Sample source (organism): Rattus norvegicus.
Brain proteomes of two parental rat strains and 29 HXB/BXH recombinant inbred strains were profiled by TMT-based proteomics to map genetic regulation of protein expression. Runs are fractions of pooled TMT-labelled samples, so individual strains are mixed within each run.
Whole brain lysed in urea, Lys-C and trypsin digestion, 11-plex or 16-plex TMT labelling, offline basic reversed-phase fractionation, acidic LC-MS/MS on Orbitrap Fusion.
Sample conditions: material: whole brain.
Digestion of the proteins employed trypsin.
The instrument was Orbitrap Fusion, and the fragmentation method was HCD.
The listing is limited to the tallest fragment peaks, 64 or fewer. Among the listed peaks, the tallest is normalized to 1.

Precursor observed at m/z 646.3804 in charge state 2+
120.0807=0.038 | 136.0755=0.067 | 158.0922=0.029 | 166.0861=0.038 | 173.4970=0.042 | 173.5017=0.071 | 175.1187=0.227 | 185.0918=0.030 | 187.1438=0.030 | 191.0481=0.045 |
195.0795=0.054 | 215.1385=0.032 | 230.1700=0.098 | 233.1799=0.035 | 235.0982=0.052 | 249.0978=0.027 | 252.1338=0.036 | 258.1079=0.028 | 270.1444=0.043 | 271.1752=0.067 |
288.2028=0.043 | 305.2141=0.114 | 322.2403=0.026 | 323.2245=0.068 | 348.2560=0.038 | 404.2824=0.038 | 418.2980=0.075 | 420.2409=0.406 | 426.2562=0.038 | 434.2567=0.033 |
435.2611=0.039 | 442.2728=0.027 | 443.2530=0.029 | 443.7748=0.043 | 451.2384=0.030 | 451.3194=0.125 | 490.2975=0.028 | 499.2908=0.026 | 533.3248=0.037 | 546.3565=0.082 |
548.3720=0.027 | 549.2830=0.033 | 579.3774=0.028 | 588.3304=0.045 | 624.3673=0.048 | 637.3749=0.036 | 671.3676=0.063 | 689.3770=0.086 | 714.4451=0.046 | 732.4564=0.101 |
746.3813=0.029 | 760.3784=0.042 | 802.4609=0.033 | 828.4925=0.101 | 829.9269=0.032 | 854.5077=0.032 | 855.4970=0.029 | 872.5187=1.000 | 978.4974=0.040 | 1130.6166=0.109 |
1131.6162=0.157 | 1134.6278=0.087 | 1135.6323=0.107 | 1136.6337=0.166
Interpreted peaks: 158.0922 y1-NH3, 175.1187 y1, 187.1438 int(TI-CO), 215.1385 int(TI), 252.1338 int(PAT-H2O), 270.1444 int(PAT), 271.1752 y2-NH3, 288.2028 y2, 305.2141 intact tag, 420.2409 b1, 490.2975 y4, 588.3304 b3, 637.3749 p-H2O++, 671.3676 b4-H2O, 689.3770 b4, 802.4609 b5, 854.5077 y8-H2O, 855.4970 y8-NH3, 872.5187 y8
Possible sequences: {"[TMTpro]-DPATITTLR": "99%"}
Modifications: a TMTpro tag on the N-terminus
Chemical formula: C50[13C]7H99N13[15N]2O18
Monoisotopic mass: 1290.7468 Da
Precursor mass error: -0.4 ppm
Protein: Serine/threonine-protein phosphatase 2A 55 kDa regulatory subunit B beta isoform (Ppp2r2b, P36877)
Protein positions: 141-149
Protein's organism: Rattus norvegicus
Neutral mass: 1290.746 Da
Order not fixed by the main ion series: P2-A3